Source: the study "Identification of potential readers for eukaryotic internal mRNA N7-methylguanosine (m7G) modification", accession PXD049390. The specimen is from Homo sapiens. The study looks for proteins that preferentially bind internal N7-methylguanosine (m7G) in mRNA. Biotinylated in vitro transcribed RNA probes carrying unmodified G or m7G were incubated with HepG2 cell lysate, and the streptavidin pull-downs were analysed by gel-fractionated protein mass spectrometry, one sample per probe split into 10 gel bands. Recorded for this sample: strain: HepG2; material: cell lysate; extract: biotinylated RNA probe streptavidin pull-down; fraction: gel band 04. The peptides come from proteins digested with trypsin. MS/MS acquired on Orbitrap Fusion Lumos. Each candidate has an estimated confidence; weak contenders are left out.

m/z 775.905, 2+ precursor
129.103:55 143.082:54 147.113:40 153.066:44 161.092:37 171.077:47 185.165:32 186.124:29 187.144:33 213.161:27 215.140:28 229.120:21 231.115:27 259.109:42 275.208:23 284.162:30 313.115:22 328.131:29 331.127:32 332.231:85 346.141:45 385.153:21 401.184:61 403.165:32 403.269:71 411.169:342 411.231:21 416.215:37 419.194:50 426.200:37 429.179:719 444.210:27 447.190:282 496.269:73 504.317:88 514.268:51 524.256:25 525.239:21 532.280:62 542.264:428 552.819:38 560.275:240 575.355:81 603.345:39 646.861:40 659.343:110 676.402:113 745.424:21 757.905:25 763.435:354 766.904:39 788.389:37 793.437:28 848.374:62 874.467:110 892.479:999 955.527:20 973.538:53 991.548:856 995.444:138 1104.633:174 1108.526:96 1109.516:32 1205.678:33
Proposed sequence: (-17.03)-QFSTLVESTATAGKK
Estimated probability: 0.99
Runners-up: none in contention
Modified residues: cyclisation to pyroglutamate on the N-terminus; Chemical formula: C68H111N17O24; Calculated mass: 1549.7988 Da; Matched intensity: 80%; Bonds covered: 13 of 14; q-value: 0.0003; Precursor neutral mass: 1549.795 Da
Peak identities:
892.479  y(9)
991.548  y(10)
429.179  b(4)-H2O
542.264  b(5)-H2O
763.435  y(8)
447.190  b(4)
560.275  b(5)
1104.633  y(11)
676.402  y(7)
874.467  y(9)-H2O
659.343  b(6)
504.317  y(5)
332.231  y(3)
575.355  y(6)
403.269  y(4)
532.280  a(5)
129.103  y(1)-H2O
973.538  y(10)-H2O
419.194  a(4)
346.141  b(3)
259.109  b(2)
646.861  y(13) 2+
147.113  y(1)
766.904  precursor-H2O 2+
603.345  y(12) 2+
552.819  y(11) 2+
788.389  b(7)
1205.678  y(12)
187.144  int. TL-CO
185.165  int. LV-CO
328.131  b(3)-H2O
186.124  int. GK
215.140  int. TL
213.161  int. LV
231.115  a(2)
275.208  y(2)
745.424  y(8)-H2O
229.120  int. VE